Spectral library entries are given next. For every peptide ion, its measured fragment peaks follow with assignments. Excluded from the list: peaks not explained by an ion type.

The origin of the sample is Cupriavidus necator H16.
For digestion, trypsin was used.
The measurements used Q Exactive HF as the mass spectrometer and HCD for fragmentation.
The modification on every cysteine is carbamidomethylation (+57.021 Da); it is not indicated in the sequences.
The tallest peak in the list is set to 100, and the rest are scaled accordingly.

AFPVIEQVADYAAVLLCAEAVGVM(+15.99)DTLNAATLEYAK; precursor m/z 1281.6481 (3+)
1782.886 = 16.8 "y17"
1711.847 = 30.8 "y16"
1612.790 = 100.0 "y15"
1587.824 = 13.3 "b15"
1555.764 = 16.0 "y14"
1548.792 = 12.9 "y15-CH4SO"
1474.753 = 37.9 "b14"
1457.699 = 38.2 "y13 iso1"
1456.699 = 36.5 "y13"
1392.699 = 14.6 "y13-CH4SO"
1375.684 = 33.3 "b13"
1309.660 = 31.9 "y12"
1304.654 = 13.1 "b12"
1233.604 = 14.2 "b11"
1194.628 = 12.8 "y11"
980.503 = 10.6 "y9"
884.485 = 32.5 "b8"
866.456 = 10.5 "y8"
795.424 = 32.9 "y7"
785.420 = 9.8 "b7"
724.387 = 15.0 "y6"
666.381 = 11.4 "PVIEQV internal"
623.340 = 12.4 "y5"
567.312 = 13.2 "PVIEQ internal"
510.256 = 17.6 "y4"
381.213 = 17.0 "y3"
361.118 = 31.4 "CAE internal"
Confidence: very high, 99%

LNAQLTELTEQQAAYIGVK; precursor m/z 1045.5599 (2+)
1663.891 = 38.0 "y15"
1550.806 = 92.0 "y14"
1449.758 = 49.5 "y13"
1320.716 = 65.7 "y12"
1207.632 = 100.0 "y11"
1106.583 = 46.1 "y10"
977.541 = 32.2 "y9"
960.516 = 10.7 "y9-NH3"
866.467 = 10.0 "b8-NH3"
849.484 = 23.8 "y8"
770.404 = 15.3 "b7"
753.380 = 15.5 "b7-NH3"
752.393 = 14.1 "b7-H2O"
721.425 = 28.8 "y7"
650.387 = 30.0 "y6"
641.361 = 8.4 "b6"
624.335 = 13.3 "b6-NH3"
623.350 = 8.7 "b6-H2O"
579.350 = 42.3 "y5"
540.313 = 24.6 "b5"
523.287 = 18.6 "b5-NH3"
512.319 = 11.5 "a5"
427.230 = 58.9 "b4"
416.286 = 40.7 "y4"
410.203 = 23.5 "b4-NH3"
314.146 = 29.1 "NAQ internal"
313.187 = 10.7 "AQL internal"
303.202 = 65.5 "y3"
299.171 = 44.1 "b3"
228.134 = 56.1 "b2"
200.103 = 22.1 "AQ internal"
147.113 = 15.2 "y1"
Confidence: very high, 99%

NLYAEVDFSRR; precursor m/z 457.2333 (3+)
762.391 = 3.2 "y6-NH3"
663.321 = 4.9 "y5-NH3"
628.325 = 7.4 "y10^2"
571.783 = 100.0 "y9^2"
565.321 = 5.6 "y4"
563.273 = 3.7 "y9-NH3^2"
490.251 = 50.8 "y8^2"
454.733 = 15.1 "y7^2"
390.212 = 13.6 "y6^2"
364.150 = 4.1 "YAE internal"
283.164 = 25.5 "y4^2"
235.108 = 7.0 "YA internal"
228.134 = 9.0 "b2"
207.113 = 7.6 "YA-CO internal"
201.087 = 4.7 "AE internal"
200.140 = 57.3 "a2"
175.119 = 13.2 "y1"
136.076 = 26.2 "imm(Y)"
120.081 = 10.7 "imm(F)"
102.055 = 3.9 "imm(E)"
Confidence: very high, 99%

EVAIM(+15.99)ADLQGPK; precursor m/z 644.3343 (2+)
1059.552 = 30.0 "y10"
995.555 = 20.5 "y10-CH4SO"
988.515 = 22.4 "y9"
875.430 = 100.0 "y8"
811.432 = 52.2 "y8-CH4SO"
728.394 = 77.7 "y7"
657.357 = 24.2 "y6"
542.331 = 20.4 "y5"
494.760 = 22.1 "y9^2"
438.218 = 16.7 "y8^2"
395.229 = 14.8 "b4-H2O"
301.187 = 27.9 "y3"
300.155 = 46.0 "b3"
282.145 = 24.2 "b3-H2O"
229.118 = 40.9 "b2"
201.124 = 78.0 "a2"
185.129 = 15.0 "AI internal"
157.134 = 40.9 "AI-CO internal"
102.055 = 36.9 "a1"
Confidence: very high, 99%